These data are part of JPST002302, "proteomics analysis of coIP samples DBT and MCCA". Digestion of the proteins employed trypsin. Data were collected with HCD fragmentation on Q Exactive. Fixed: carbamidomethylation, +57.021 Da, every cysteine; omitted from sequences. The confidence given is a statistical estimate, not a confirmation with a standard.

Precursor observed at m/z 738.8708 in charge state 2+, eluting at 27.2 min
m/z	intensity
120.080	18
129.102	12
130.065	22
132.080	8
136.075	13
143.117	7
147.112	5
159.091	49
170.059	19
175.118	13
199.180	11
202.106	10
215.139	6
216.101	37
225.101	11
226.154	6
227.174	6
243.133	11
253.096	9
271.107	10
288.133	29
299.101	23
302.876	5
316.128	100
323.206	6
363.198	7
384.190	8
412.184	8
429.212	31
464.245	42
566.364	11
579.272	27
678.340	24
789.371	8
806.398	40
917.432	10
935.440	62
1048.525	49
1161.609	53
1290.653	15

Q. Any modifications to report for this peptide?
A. Yes. To be listed: deamidation on Q5 and deamidation on N8.

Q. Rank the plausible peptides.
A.
#1 WELLQ[Deamidated]QVN[Deamidated]TSTR: 99%

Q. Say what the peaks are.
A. 175.12 y1; 363.20 y3; 464.25 y4; 579.27 y5; 678.34 y6; 806.40 y7; 935.44 y8; 1048.53 y9; 1161.61 y10; 1290.65 y11; 316.13 b2; 429.21 b3; 789.37 y7-NH3; 917.43 y8-H2O; 288.13 a2; 199.18 int(LL-CO); 215.14 int(EL-CO); 227.17 int(LL); 243.13 int(EL); 159.09 imm. W

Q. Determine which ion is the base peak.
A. Peak m/z 316.128 -> b2: the first 2 residues (WE), charge 1+.

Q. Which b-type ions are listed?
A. b2 and b3.